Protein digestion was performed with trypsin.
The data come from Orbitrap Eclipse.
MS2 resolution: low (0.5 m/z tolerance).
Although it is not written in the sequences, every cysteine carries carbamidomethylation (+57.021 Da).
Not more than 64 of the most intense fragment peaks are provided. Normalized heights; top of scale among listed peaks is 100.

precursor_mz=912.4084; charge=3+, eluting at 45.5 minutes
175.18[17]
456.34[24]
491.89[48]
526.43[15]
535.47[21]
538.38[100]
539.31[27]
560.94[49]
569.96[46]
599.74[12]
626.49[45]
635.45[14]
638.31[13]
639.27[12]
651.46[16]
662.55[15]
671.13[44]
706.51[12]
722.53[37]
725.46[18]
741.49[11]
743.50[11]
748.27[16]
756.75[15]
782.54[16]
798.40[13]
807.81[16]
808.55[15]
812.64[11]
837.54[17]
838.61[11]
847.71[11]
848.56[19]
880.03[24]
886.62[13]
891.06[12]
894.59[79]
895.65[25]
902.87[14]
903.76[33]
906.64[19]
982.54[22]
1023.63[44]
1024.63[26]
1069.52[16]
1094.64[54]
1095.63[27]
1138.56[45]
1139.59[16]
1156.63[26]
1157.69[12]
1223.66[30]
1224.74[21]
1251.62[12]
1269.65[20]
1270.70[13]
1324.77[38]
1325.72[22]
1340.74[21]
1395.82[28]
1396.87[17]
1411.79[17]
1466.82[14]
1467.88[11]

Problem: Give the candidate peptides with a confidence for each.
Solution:
#1 HGAGEADSGEASSLAATEAEGDALPHER 99%

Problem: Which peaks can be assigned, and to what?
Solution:
- y4, 538.38
- y8, 894.59
- y10, 1094.64
- b11^2, 491.89
- b14-18^2, 626.49
- b13-18, 1138.56
- b15^2, 671.13
- y9, 1023.63
- y12, 1324.77
- y6, 722.53
- y11, 1223.66
- y13, 1395.82
- y4+i, 539.31
- y10+i, 1095.63
- b13, 1156.63
- y9+i, 1024.63
- y8+i, 895.65
- b10^2, 456.34
- y12+i, 1325.72
- b11, 982.54
- b15, 1340.74
- b12^2, 535.47
- y11+i, 1224.74
- b14, 1269.65
- parent-18^3, 906.64
- b8, 725.46
- b16, 1411.79
- y1, 175.18
- y7, 837.54
- y13+i, 1396.87
- y5, 651.46
- b12, 1069.52
- b13-18+i, 1139.59
- y14, 1466.82
- b14^2, 635.45
- b14+i, 1270.70
- b7, 638.31
- b14-18, 1251.62
- b13+i, 1157.69
- b16^2, 706.51
- b18-18^2, 812.64
- y7+i, 838.61
- y14+i, 1467.88